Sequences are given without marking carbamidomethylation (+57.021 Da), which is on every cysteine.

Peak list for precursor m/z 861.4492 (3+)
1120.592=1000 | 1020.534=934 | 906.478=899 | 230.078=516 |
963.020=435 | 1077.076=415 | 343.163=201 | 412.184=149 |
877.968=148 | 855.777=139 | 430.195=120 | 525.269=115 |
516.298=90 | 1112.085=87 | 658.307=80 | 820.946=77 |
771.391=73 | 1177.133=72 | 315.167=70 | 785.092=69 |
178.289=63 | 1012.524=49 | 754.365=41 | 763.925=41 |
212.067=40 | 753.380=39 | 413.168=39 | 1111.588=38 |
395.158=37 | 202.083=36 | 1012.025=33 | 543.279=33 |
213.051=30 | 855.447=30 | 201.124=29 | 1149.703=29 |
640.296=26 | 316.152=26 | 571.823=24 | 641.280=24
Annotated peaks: 1120.592 y20(2+), 1020.534 y18(2+), 906.478 y16(2+), 230.078 b2, 963.020 y17(2+), 1077.076 y19(2+), 343.163 b3, 412.184 b4-18, 877.968 y15(2+), 855.777 p-17(3+), 430.195 b4, 525.269 b5-18, 516.298 y4, 1112.085 y20-17(2+), 658.307 b6, 820.946 y14(2+), 771.391 b7, 1177.133 y21(2+), 315.167 a3, 785.092 y21(3+), 1012.524 y8-17, 754.365 b7-17, 763.925 y13(2+), 212.067 b2-18, 753.380 b7-18, 413.168 b4-17, 1111.588 y20-18(2+), 202.083 a2, 1012.025 y18-17(2+), 543.279 b5, 213.051 b2-17, 855.447 p-18(3+), 201.124 IS internal, 640.296 b6-18, 316.152 SLD internal, 571.823 y9(2+), 641.280 b6-17
Suggested sequence: DNISLDLGNNAE(me)AVILREDMLPR (likely, 80%); something else (unlikely, 20%)
Neutral mass: 2581.326 Da

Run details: Sample from Escherichia coli. Sample conditions: fraction: peptide SEC fraction 8. Digestion of the proteins employed trypsin. Precursors were fragmented using HCD; instrument: Orbitrap Fusion Lumos.